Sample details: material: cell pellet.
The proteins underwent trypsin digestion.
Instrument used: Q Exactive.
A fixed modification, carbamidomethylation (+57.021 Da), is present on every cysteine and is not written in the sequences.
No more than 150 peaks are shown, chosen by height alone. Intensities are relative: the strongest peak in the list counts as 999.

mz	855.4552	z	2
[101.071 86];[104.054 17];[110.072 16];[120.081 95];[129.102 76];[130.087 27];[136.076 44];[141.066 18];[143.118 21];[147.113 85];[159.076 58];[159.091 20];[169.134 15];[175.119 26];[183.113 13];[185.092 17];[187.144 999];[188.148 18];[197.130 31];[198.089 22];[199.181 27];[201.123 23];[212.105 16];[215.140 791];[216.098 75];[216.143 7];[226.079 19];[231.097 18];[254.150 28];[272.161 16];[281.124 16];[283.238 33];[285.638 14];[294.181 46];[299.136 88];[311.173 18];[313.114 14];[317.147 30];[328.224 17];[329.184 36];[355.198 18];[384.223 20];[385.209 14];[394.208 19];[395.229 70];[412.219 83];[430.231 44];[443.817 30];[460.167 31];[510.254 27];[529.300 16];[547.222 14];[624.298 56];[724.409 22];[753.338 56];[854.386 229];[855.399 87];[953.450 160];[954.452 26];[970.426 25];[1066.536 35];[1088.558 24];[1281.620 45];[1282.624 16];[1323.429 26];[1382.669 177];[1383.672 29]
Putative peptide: TLITGGTLVTENDTFK (prob. 99%)
Mods: none; Bond coverage: 11 of 15; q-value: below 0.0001; Neutral mass: 1708.896 Da; Residues the ladder does not order: T1-L2, G5-T7, V9-T10
What each peak is:
147.11 y1
294.18 y2
395.23 y3
510.25 y4
624.30 y5
753.34 y6
953.45 y8
1066.54 y9
1281.62 y12
1382.67 y13
215.14 b2
328.22 b3
129.10 y1-H2O
130.09 y1-NH3
197.13 b2-H2O
187.14 a2
141.07 internal-TG-H2O
159.08 internal-TG
183.11 internal-VT-H2O
198.09 internal-TGG-H2O
201.12 internal-VT
216.10 internal-TGG
231.10 internal-TE
254.15 internal-ITG-H2O
272.16 internal-ITG
317.15 internal-TGGT
329.18 internal-ITGG
460.17 internal-TEND
120.08 F immonium
188.15 a2 M+1
216.14 b2 M+1
954.45 y8 M+1
1282.62 y12 M+1
1383.67 y13 M+1